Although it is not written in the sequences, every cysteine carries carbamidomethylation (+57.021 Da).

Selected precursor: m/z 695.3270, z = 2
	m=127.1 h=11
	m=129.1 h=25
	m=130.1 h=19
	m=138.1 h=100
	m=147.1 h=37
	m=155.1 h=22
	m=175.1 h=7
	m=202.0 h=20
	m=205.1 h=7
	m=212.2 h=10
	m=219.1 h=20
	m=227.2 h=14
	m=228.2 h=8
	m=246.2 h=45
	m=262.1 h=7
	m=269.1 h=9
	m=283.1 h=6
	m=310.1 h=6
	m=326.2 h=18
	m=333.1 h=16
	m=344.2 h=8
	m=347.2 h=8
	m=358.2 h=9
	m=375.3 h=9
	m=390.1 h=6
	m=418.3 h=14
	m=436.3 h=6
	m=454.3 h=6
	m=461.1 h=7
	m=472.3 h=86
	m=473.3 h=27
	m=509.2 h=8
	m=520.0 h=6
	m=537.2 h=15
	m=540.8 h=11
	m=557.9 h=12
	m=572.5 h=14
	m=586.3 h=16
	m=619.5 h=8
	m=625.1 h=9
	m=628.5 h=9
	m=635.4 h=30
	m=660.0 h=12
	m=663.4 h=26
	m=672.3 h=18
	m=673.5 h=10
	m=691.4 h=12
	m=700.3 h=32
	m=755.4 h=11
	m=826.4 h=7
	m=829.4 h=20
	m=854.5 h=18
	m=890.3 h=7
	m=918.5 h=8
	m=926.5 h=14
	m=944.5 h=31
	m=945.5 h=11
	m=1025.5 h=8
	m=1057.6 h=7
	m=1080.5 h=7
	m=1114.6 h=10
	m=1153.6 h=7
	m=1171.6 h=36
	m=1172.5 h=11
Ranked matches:
#1 AM[+15.9949]GGIDGHYPEVK [0.99]
PTMs: oxidation on M2
Molecular formula: C60H92N16O20S
Calculated mass: 1388.6395 Da
Explained intensity: 51%
Bonds covered: 11 of 12
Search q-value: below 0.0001
Order not fixed by the main ion series: G7-H8
Peak annotations:
	m=127.1 h=11 = unknown
	m=129.1 h=25 = y1-H2O
	m=130.1 h=19 = unknown
	m=138.1 h=100 = unknown
	m=147.1 h=37 = y1
	m=155.1 h=22 = unknown
	m=175.1 h=7 = unknown
	m=202.0 h=20 = unknown
	m=205.1 h=7 = unknown
	m=212.2 h=10 = unknown
	m=219.1 h=20 = b2
	m=227.2 h=14 = unknown
	m=228.2 h=8 = unknown
	m=246.2 h=45 = y2
	m=262.1 h=7 = unknown
	m=269.1 h=9 = unknown
	m=283.1 h=6 = unknown
	m=310.1 h=6 = unknown
	m=326.2 h=18 = unknown
	m=333.1 h=16 = b4
	m=344.2 h=8 = unknown
	m=347.2 h=8 = unknown
	m=358.2 h=9 = y3-NH3
	m=375.3 h=9 = y3
	m=390.1 h=6 = unknown
	m=418.3 h=14 = a5
	m=436.3 h=6 = unknown
	m=454.3 h=6 = y4-H2O
	m=461.1 h=7 = unknown
	m=472.3 h=86 = y4
	m=473.3 h=27 = y4 isotope
	m=509.2 h=8 = unknown
	m=520.0 h=6 = unknown
	m=537.2 h=15 = unknown
	m=540.8 h=11 = unknown
	m=557.9 h=12 = y10++
	m=572.5 h=14 = unknown
	m=586.3 h=16 = y11++
	m=619.5 h=8 = unknown
	m=625.1 h=9 = unknown
	m=628.5 h=9 = unknown
	m=635.4 h=30 = y5
	m=660.0 h=12 = y12++
	m=663.4 h=26 = unknown
	m=672.3 h=18 = unknown
	m=673.5 h=10 = unknown
	m=691.4 h=12 = unknown
	m=700.3 h=32 = unknown
	m=755.4 h=11 = b8
	m=826.4 h=7 = unknown
	m=829.4 h=20 = y7
	m=854.5 h=18 = unknown
	m=890.3 h=7 = a9
	m=918.5 h=8 = b9
	m=926.5 h=14 = y8-H2O
	m=944.5 h=31 = y8
	m=945.5 h=11 = y8 isotope
	m=1025.5 h=8 = unknown
	m=1057.6 h=7 = y9
	m=1080.5 h=7 = unknown
	m=1114.6 h=10 = y10
	m=1153.6 h=7 = y11-H2O
	m=1171.6 h=36 = y11
	m=1172.5 h=11 = y11 isotope

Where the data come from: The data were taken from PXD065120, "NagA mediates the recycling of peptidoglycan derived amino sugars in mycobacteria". Taxonomy: Mycolicibacterium smegmatis. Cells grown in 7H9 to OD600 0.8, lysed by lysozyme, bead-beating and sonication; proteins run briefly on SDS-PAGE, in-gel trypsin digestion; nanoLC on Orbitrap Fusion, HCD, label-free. Sample conditions: material: whole cells; medium: Middlebrook 7H9; time: mid-exponential phase (OD600 0.8); genotype: wild type. enzyme=trypsin. Instrument used: Orbitrap Fusion. Fragment tolerance: 0.5 m/z.